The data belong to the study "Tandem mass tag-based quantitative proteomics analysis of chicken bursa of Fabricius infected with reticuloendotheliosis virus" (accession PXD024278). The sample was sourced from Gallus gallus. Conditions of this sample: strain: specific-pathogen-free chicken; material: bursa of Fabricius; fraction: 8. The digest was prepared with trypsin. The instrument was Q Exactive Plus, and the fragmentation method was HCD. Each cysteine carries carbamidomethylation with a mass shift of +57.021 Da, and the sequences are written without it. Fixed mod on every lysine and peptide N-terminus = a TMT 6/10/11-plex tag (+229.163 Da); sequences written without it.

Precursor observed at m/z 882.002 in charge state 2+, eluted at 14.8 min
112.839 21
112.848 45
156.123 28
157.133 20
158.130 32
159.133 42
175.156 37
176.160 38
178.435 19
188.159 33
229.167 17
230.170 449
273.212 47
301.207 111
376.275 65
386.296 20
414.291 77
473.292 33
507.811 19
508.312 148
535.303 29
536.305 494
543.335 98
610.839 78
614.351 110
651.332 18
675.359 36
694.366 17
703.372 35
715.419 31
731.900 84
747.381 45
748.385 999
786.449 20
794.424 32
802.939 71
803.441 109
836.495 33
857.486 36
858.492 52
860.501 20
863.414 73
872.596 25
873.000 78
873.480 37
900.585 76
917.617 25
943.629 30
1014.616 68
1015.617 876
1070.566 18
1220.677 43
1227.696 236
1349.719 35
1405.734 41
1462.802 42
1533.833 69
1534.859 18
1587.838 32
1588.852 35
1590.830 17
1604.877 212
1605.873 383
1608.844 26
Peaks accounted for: 748.385 = y4; 1015.617 = b5; 536.305 = y2; 230.170 = tag ion; 1227.696 = b7; 508.312 = b5^2+; 301.207 = b1; 614.351 = b7^2+; 543.335 = b3; 731.900 = y8^2+; 610.839 = y6^2+; 873.000 = precursor-H2O^2+; 414.291 = b2; 900.585 = b4; 863.414 = y5; 376.275 = y1; 273.212 = a1; 1220.677 = y6; 1462.802 = y8; 873.480 = precursor-NH3^2+; 675.359 = y7^2+; 1349.719 = y7; 473.292 = KD internal; 715.419 = LEKD internal; 872.596 = a4; 386.296 = a2; 651.332 = y3; 694.366 = b8^2+
Ranking:
* ALEKDPDCK, probability 0.99
Modified residues: only the fixed ones; Molecular formula: C68[13C]12H134N15[15N]3O23S; Bond coverage: 8 of 8; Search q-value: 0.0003; Observed mass: 1761.989 Da